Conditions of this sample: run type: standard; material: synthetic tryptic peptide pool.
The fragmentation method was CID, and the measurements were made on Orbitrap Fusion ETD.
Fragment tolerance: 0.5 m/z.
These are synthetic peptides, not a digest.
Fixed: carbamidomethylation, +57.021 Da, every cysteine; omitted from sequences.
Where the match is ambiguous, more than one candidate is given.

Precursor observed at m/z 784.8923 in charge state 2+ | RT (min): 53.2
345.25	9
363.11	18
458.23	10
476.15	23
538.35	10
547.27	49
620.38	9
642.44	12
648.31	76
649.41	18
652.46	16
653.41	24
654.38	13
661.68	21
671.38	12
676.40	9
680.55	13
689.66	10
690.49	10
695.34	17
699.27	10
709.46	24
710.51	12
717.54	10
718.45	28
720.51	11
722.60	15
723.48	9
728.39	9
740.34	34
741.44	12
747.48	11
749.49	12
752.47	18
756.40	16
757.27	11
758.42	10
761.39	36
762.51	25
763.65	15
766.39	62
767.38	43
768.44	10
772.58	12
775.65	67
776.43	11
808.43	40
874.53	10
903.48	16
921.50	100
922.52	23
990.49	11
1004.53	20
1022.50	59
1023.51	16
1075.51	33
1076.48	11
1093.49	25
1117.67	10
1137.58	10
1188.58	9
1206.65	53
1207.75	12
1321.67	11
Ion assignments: y4 = 363.11, y5 +L = 476.15, y6 +A = 547.27, y7 +T = 648.31, y8 +L = 761.39, y9 +L = 874.53, y12²⁺ +HDL = 620.38, y14²⁺ +TV = 720.51, b6 = 695.34, b7 +L = 808.43, b8 +L = 921.50, b9 +T = 1022.50, b10 +A = 1093.49, b11 +L = 1206.65, b12 +D = 1321.67, y5-H2O = 458.23, b8-H2O = 903.48, b9-H2O = 1004.53, b10-H2O = 1075.51, b11-H2O = 1188.58, p-H2O²⁺ = 775.65, y7 isotope = 649.41, b8 isotope = 922.52, b9 isotope = 1023.51, b10-H2O isotope = 1076.48, b11 isotope = 1207.75
Match: ETVHDLLLTALDGGD
Posterior probability: 0.99
Modifications: none
Elemental formula: C67H109N17O26
Monoisotopic mass: 1567.7730 Da
Precursor mass error: -1.9 ppm
Share of listed intensity explained: 56%
Backbone bonds with an ion: 9 of 14
Measured neutral mass: 1567.770 Da
Residues whose order the peaks leave open: T2-V3, H4-L6, G13-D15